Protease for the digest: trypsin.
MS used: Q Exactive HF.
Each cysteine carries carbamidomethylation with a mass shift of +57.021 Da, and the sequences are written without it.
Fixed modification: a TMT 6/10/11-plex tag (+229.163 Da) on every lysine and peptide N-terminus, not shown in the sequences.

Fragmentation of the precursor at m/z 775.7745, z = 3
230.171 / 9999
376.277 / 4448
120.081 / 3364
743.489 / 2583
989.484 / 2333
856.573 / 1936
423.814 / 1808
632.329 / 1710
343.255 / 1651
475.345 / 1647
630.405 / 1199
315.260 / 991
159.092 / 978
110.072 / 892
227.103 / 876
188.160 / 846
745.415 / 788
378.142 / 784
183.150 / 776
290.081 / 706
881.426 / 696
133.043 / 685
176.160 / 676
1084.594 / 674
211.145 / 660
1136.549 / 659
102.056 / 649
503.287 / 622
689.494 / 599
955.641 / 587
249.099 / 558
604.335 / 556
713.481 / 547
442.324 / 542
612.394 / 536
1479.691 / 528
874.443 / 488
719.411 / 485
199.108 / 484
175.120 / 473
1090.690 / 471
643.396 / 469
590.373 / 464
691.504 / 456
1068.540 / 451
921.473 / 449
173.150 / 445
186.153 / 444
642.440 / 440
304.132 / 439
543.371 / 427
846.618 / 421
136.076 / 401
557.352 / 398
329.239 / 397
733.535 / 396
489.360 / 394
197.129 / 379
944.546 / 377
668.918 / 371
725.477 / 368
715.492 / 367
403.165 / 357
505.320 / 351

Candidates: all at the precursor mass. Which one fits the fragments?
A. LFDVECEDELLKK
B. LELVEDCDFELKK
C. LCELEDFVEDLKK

(C)

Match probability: 0.99
Fragment annotation:
230.17: cleaved tag
376.28: y1
120.08: Imm-F
989.48: b6
423.81: y3++
632.33: b3
343.26: b1
315.26: a1
745.42: b4
133.04: Imm-C(cam)
1136.55: b7
102.06: Imm-E
503.29: b2
604.34: a3
1479.69: b10
1090.69: y5
846.62: y3
733.54: y2
668.92: y7++
403.17: internal-CEL
Another precursor seems to contribute: LVSTLLVM[Oxidation]GVFSDEDVK (3+, m/z 776.11): b2 442.32, y2 475.35, y3 590.37, b4 630.41, y4 719.41, b5 743.49, b6 856.57, y6 921.47, b7 955.64, y7 1068.54